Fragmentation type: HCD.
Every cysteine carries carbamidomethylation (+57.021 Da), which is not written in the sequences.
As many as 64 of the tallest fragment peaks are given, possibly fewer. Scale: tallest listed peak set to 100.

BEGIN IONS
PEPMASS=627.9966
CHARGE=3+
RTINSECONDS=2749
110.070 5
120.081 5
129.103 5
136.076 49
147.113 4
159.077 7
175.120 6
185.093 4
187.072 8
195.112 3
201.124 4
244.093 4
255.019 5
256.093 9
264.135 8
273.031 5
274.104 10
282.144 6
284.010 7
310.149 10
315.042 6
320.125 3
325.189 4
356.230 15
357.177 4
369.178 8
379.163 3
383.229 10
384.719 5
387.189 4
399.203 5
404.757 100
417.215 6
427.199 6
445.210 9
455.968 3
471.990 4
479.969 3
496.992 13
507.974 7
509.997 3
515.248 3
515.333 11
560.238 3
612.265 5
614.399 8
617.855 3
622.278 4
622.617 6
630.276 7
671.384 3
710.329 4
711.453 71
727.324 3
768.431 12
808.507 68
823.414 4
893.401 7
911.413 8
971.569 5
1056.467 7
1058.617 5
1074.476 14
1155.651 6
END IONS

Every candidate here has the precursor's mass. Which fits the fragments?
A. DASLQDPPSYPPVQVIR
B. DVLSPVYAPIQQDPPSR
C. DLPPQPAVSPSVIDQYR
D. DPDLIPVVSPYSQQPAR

A: DASLQDPPSYPPVQVIR.

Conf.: 99%
Peak annotations:
* 175.120 = y1
* 515.333 = y4
* 614.399 = y5
* 711.453 = y6
* 356.230 = y6^2
* 808.507 = y7
* 404.757 = y7^2
* 971.569 = y8
* 1155.651 = y10
* 187.072 = b2
* 274.104 = b3
* 387.189 = b4
* 515.248 = b5
* 630.276 = b6
* 727.324 = b7
* 911.413 = b9
* 1074.476 = b10
* 617.855 = y11-H2O^2
* 256.093 = b3-H2O
* 369.178 = b4-H2O
* 612.265 = b6-H2O
* 893.401 = b9-H2O
* 1056.467 = b10-H2O
* 159.077 = a2
* 185.093 = internal PS
* 195.112 = internal PP
* 201.124 = internal SL
* 244.093 = internal QD
* 264.135 = internal PPS-H2O
* 282.144 = internal PPS
* 325.189 = internal PVQ
* 357.177 = internal LQD
* 445.210 = internal PPSY
* 136.076 = imm. Y